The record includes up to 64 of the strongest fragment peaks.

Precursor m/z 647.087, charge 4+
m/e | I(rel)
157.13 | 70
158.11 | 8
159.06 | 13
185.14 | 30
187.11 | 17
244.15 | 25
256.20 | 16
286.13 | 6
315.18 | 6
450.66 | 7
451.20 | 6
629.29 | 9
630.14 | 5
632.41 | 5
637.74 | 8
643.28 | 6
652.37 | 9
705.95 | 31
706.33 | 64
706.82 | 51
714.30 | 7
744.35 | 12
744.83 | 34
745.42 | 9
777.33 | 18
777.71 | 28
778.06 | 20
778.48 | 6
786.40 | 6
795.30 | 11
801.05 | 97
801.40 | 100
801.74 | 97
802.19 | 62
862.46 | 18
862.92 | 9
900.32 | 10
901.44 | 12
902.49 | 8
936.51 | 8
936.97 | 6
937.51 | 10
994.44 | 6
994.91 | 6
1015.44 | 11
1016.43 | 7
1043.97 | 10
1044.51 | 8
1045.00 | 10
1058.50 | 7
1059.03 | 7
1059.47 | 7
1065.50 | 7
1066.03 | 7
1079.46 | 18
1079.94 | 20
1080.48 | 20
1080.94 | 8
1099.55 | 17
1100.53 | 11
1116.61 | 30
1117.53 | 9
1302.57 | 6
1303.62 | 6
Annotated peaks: 244.15 [y2], 315.18 [y3], 714.30 [y6], 900.32 [y7], 1015.44 [y8], 1116.61 [y9], 1302.57 [y10], 1058.50 [y17++], 706.33 [y17+++], 744.83 [y18+++], 801.40 [y20+++], 185.14 [b2], 256.20 [b3], 786.40 [b14++], 936.51 [b16++], 1099.55 [y9-NH3], 157.13 [a2], 777.71 [y19+++ or b14-NH3++], 159.06 [W immonium], 1016.43 [y8 iso1], 1100.53 [y9-NH3 iso1], 1117.53 [y9 iso1], 1303.62 [y10 iso1]
Best match: AIAVDPIRGNLYWTDWNREAPK
Chance of being right: 0.99
PTMs: none | Formula: C118H177N33O33 | Calculated mass: 2584.3187 Da | Share of listed intensity explained: 43% | Bond coverage: 11 of 21 | Order not fixed by the main ion series: A1-I2, P6-Y12, N17-E19, P21-K22

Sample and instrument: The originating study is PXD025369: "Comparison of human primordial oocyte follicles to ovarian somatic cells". Sample from Homo sapiens. Recorded for this sample: clinical group: ovarian surgery patients. The enzyme used for digestion was trypsin. The peptide ions were fragmented by HCD; the mass spectrometer was Orbitrap Eclipse. Fragment m/z values are accurate only to about 0.5.